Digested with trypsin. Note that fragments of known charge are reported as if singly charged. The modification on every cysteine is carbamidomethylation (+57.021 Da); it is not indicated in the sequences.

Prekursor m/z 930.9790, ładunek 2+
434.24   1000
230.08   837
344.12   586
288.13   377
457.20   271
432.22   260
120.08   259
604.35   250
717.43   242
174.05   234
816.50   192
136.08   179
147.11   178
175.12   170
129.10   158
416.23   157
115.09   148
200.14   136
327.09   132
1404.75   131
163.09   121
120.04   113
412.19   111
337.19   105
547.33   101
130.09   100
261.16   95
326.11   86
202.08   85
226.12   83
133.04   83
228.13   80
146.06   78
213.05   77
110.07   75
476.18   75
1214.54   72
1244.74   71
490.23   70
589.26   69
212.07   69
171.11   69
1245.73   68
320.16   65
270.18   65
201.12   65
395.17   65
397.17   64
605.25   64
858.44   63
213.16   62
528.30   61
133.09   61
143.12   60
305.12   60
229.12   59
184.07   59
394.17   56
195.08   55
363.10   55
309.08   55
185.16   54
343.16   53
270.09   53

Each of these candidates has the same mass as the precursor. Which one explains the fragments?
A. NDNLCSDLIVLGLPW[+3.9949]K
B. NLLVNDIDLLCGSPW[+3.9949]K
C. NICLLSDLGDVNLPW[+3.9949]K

A = NDNLCSDLIVLGLPW[+3.9949]K. b and y ions matched: 11 for A, 4 for B and 5 for C.

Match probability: 90%
Fragment matches: 147.11 -> y1 | 337.19 -> y2 | 434.24 -> y3 | 547.33 -> y4 | 604.35 -> y5 | 717.43 -> y6 | 816.50 -> y7 | 1404.75 -> y12 | 230.08 -> b2 | 344.12 -> b3 | 457.20 -> b4 | 129.10 -> y1-H2O | 130.09 -> y1-NH3 | 320.16 -> y2-NH3 | 416.23 -> y3-H2O | 212.07 -> b2-H2O | 213.05 -> b2-NH3 | 326.11 -> b3-H2O | 327.09 -> b3-NH3 | 202.08 -> a2 | 143.12 -> int. LG-CO | 171.11 -> int. LG | 185.16 -> int. IV-CO | 200.14 -> int. NL-CO | 201.12 -> int. DL-CO | 213.16 -> int. IV | 228.13 -> int. NL | 229.12 -> int. DL | 270.18 -> int. VLG | 288.13 -> int. PW[+3.9949] | 343.16 -> int. DNL | 363.10 -> int. CSD | 476.18 -> int. LCSD | 133.04 -> imm C(cam)